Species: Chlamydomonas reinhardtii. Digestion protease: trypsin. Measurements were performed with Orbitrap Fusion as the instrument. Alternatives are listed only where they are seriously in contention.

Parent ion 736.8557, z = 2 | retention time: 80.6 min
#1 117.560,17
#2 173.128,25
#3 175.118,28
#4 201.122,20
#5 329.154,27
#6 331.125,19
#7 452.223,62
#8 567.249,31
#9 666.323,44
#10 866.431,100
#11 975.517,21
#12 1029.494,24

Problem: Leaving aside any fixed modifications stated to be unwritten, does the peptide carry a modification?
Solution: No, none.

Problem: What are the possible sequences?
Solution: LSGADYSLVDYNR
ID confidence: secure, 99%

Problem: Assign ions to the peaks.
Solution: y7 866.431, y3 452.223, y5 666.323, y4 567.249, y1 175.118, a2 173.128, y8 1029.494, b2 201.122, internal SGAD 331.125

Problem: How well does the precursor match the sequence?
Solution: The calculated value is m/z 736.8544, and the resulting error is +1.7 ppm.